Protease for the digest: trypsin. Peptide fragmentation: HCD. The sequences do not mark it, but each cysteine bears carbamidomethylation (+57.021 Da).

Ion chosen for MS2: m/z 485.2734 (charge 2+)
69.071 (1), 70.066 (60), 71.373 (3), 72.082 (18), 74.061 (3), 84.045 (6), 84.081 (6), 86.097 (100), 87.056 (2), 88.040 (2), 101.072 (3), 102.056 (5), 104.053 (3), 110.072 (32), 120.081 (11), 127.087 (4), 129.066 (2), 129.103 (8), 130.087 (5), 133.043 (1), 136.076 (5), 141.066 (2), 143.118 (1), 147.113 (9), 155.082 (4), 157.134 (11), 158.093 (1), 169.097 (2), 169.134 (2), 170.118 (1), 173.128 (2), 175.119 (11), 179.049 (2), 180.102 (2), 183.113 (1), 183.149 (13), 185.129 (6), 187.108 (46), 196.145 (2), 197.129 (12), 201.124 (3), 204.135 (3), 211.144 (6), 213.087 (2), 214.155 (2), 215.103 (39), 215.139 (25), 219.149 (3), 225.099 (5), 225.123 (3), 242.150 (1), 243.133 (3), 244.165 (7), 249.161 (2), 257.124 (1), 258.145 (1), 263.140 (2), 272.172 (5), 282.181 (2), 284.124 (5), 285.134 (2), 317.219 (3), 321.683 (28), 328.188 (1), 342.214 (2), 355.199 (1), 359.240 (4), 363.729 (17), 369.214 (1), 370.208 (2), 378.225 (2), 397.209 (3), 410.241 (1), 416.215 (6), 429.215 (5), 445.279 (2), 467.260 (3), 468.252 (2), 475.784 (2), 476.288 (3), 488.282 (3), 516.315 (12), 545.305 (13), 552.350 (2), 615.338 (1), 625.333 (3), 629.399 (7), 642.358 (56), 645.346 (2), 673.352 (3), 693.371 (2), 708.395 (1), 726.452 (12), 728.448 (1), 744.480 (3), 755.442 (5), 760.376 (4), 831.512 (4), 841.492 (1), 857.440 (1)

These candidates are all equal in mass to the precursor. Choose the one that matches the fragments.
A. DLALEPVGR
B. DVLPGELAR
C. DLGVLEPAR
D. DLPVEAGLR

The answer is B. Compare the matched b and y ions: 1 for A, 10 for B, 1 for C and 2 for D.

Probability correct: 0.99
Peak annotations: imm. P (70.07), imm. V (72.08), imm. E-H2O (84.05), imm. L/I (86.10), a1 (88.04), imm. E (102.06), int. PG-CO (127.09), int. PG (155.08), int. LA-CO (157.13), y1-NH3 (158.09), y1 (175.12), int. LP-CO (183.15), int. LA (185.13), a2 (187.11), int. LP (211.14), b2 (215.10), int. PGE (284.12), y6^2 (321.68), b3 (328.19), y3-NH3 (342.21), y3 (359.24), y7^2 (378.23), int. LPGE (397.21), y4 (488.28), y5 (545.31), y6-NH3 (625.33), y6 (642.36), y7 (755.44)
Probable second peptide in the scan: ELPLAQGIK/2 at m/z 484.79, with y1 (147.11), b2 (243.13), y3 (317.22), y4 (445.28), y5 (516.32), y6 (629.40), y7 (726.45)